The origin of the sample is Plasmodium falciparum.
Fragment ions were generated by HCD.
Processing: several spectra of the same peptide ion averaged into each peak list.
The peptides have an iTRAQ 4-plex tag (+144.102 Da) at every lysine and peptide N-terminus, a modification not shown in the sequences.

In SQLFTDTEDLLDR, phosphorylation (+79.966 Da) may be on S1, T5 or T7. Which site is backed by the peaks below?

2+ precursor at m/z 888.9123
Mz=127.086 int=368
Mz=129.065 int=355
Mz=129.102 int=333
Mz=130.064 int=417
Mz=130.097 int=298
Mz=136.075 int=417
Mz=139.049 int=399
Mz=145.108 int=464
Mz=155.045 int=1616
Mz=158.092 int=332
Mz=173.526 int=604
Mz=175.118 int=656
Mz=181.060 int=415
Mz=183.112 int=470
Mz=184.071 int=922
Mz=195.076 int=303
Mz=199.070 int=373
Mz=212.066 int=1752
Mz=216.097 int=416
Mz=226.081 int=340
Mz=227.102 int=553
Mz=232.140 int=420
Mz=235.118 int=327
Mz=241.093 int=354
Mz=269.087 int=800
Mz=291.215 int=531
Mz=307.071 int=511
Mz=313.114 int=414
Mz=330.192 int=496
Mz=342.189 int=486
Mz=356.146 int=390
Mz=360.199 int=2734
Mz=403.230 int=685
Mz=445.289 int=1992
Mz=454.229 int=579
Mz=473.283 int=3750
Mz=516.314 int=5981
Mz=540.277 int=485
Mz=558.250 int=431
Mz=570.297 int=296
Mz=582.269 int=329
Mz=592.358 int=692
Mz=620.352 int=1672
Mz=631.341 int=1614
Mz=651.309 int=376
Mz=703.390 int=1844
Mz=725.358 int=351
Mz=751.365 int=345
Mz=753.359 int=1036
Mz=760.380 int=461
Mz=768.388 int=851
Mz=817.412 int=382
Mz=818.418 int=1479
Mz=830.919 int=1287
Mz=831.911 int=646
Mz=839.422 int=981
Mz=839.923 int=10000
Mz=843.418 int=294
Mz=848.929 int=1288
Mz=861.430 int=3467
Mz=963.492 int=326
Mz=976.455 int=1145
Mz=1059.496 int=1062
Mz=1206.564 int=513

Evidence: y7 at 861.430 and y8 at 976.455. Fits T5. Does not fit T7. The ion evidence from b2 at 360.199, b3 at 473.283 and b4 at 620.352 matches a modified T5 and not a modification on S1. Localized to T5: SQLFT[Phospho]DTEDLLDR.

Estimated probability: 99%
Fragment assignments:
  839.92 p-98^2
  516.31 y4
  473.28 b3
  861.43 y7
  360.20 b2
  445.29 a3
  703.39 b5-98
  620.35 b4
  631.34 y5
  818.42 b6-98
  976.46 y8
  1059.50 y9-98
  592.36 a4
  403.23 y3
  175.12 y1
  1206.56 y10-98
  342.19 b2-18
  145.11 whole tag
  760.38 y6
  232.14 b1
  158.09 y1-17
  843.42 y7-18